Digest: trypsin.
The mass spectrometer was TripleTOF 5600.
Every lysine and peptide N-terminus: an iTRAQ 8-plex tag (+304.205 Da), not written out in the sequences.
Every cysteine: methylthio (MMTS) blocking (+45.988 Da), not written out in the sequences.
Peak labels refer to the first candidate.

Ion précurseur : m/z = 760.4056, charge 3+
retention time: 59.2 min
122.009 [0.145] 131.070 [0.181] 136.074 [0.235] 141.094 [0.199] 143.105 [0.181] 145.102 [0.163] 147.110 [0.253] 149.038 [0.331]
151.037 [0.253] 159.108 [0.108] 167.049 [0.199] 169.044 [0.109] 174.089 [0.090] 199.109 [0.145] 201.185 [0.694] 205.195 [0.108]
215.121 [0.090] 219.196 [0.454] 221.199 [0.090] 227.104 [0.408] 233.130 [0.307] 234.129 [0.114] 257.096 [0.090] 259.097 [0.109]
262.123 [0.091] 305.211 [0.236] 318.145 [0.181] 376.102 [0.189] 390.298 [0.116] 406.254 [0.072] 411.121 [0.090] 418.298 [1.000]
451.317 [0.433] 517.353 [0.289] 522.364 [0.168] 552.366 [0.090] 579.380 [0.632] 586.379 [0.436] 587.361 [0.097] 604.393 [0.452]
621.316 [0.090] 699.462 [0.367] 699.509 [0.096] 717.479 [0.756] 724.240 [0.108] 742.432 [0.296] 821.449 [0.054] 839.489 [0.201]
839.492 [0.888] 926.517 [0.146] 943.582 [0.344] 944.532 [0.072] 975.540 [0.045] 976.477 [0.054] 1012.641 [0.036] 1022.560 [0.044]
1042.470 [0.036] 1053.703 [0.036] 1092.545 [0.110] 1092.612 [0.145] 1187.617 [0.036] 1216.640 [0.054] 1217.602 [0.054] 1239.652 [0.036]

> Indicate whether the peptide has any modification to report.
No modification to report.

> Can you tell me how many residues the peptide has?
It has 15 residues.

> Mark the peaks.
136.074 immonium Y, 199.109 internal-PE-CO, 227.104 internal-PE, 305.211 intact tag, 318.145 internal-PYG, 376.102 internal-PEC, 390.298 a1, 418.298 b1, 451.317 y1, 522.364 y2, 579.380 y3, 586.379 b3-H2O, 604.393 b3, 699.462 b4-H2O, 717.479 b4, 724.240 internal-PECFNS, 742.432 y4, 839.492 y5, 926.517 y6, 943.582 b6, 1022.560 y7-H2O, 1187.617 y8, 1239.652 b8

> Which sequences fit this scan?
IVSLPECFNSPYGAK (confidence 99%)

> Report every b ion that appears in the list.
b1, b3, b4, b6 and b8.

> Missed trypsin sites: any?
No.

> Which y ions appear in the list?
y1, y2, y3, y4, y5, y6 and y8.

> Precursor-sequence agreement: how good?
Calculated m/z: 760.4056; error: -0.1 ppm.